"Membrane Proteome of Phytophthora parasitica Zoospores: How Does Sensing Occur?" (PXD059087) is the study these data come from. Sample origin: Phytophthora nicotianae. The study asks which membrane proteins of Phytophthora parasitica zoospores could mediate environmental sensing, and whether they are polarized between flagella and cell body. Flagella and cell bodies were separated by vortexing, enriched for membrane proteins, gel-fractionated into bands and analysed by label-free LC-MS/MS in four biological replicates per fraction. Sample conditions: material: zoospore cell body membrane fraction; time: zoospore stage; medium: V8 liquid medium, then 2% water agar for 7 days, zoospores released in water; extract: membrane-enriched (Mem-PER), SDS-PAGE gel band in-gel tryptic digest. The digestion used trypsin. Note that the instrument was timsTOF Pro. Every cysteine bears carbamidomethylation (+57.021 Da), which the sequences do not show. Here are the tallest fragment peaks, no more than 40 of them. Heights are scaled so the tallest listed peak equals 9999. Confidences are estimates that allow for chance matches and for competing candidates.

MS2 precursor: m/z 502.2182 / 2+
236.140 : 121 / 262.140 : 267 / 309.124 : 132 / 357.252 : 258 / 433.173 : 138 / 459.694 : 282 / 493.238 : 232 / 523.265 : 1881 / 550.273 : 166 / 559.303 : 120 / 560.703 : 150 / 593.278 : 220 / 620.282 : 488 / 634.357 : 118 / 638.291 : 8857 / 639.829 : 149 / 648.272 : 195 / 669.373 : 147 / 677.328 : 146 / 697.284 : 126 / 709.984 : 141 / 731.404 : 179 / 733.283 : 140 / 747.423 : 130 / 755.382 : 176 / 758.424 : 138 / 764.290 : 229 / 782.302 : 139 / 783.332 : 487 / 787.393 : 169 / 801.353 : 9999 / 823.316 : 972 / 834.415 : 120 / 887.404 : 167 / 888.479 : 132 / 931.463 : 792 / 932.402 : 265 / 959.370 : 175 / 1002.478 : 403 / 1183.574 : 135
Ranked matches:
1. AMYN[Deamidated]GGFSR, 98%
Modified residues: deamidation on N4
Molecular formula: C43H62N12O14S
Calculated mass: 1002.4229 Da
Mass error: -1.1 ppm
Bond coverage: 4 of 8
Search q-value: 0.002
Marked peaks:
236.140 : 121 [?] / 262.140 : 267 [y5++] / 309.124 : 132 [?] / 357.252 : 258 [?] / 433.173 : 138 [?] / 459.694 : 282 [?] / 493.238 : 232 [?] / 523.265 : 1881 [y5] / 550.273 : 166 [?] / 559.303 : 120 [?] / 560.703 : 150 [?] / 593.278 : 220 [?] / 620.282 : 488 [y6-H2O] / 634.357 : 118 [?] / 638.291 : 8857 [y6] / 639.829 : 149 [?] / 648.272 : 195 [?] / 669.373 : 147 [?] / 677.328 : 146 [?] / 697.284 : 126 [?] / 709.984 : 141 [?] / 731.404 : 179 [?] / 733.283 : 140 [?] / 747.423 : 130 [?] / 755.382 : 176 [?] / 758.424 : 138 [?] / 764.290 : 229 [?] / 782.302 : 139 [?] / 783.332 : 487 [y7-H2O] / 787.393 : 169 [?] / 801.353 : 9999 [y7] / 823.316 : 972 [?] / 834.415 : 120 [?] / 887.404 : 167 [?] / 888.479 : 132 [?] / 931.463 : 792 [?] / 932.402 : 265 [y8] / 959.370 : 175 [?] / 1002.478 : 403 [?] / 1183.574 : 135 [?]